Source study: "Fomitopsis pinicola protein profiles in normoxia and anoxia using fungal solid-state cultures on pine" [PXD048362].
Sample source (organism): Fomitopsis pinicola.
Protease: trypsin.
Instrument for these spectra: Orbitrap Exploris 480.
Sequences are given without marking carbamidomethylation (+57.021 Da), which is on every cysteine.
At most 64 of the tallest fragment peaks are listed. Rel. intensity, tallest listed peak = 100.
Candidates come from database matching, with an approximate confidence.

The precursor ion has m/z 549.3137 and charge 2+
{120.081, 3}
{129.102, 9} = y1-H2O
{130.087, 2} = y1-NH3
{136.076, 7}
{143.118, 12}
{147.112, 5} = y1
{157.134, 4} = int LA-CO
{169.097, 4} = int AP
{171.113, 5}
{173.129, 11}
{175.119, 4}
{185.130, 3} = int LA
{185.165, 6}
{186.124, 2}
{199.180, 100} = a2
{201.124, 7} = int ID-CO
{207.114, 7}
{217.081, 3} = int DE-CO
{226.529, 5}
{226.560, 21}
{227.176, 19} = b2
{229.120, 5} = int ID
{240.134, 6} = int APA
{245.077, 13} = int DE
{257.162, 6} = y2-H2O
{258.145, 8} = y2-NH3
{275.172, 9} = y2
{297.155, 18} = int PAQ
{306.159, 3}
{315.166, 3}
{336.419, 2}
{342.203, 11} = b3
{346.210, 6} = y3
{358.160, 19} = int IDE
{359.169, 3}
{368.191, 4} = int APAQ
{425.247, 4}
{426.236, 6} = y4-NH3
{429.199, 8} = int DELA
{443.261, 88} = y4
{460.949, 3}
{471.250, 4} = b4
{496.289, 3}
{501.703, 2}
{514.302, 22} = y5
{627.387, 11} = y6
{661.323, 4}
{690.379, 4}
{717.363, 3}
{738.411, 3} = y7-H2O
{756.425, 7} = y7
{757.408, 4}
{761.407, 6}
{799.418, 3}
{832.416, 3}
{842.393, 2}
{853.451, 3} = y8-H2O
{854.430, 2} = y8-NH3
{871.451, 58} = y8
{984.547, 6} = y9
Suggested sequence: LIDELAPAQK
Confidence in the match: 0.99
Calculated mass: 1096.6128 Da; Error: +0.0 ppm; Explained intensity: 78%; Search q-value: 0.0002; Order taken from the database: none